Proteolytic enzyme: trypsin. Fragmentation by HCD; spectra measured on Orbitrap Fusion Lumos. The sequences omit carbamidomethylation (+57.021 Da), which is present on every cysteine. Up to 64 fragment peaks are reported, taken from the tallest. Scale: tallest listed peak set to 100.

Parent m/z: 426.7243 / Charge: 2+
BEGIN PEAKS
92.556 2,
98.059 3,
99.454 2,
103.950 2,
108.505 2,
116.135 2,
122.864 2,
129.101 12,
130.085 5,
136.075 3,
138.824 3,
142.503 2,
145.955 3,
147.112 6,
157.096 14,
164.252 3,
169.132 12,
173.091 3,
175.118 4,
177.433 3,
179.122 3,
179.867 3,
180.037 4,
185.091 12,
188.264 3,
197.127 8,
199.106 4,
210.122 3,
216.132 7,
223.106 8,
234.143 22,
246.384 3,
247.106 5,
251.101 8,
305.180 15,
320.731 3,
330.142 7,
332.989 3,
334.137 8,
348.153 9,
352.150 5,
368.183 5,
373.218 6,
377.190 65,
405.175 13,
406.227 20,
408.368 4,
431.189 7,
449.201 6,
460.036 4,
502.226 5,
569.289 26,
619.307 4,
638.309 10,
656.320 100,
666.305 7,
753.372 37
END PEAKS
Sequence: VPSYTASK, probability 99%
Modified residues: none
Calculated monoisotopic mass: 851.4389 Da
Precursor error: -5.7 ppm
Explained intensity: 80%
Cleavages seen: 7 of 7
Residues whose order the peaks leave open: none
Assignments: 129.101 y1-H2O, 130.085 y1-NH3, 136.075 Y immonium, 147.112 y1, 157.096 int(PS-CO), 169.132 a2, 173.091 int(TA), 185.091 int(PS), 197.127 b2, 216.132 y2-H2O, 223.106 int(SY-CO), 234.143 y2, 251.101 int(SY), 305.180 y3, 330.142 int(PSY-H2O), 334.137 int(SYT-H2O), 348.153 int(PSY), 352.150 int(SYT), 368.183 y7-H2O^2, 377.190 y7^2, 406.227 y4, 449.201 int(PSYT), 569.289 y5, 619.307 b6, 638.309 y6-H2O, 656.320 y6, 753.372 y7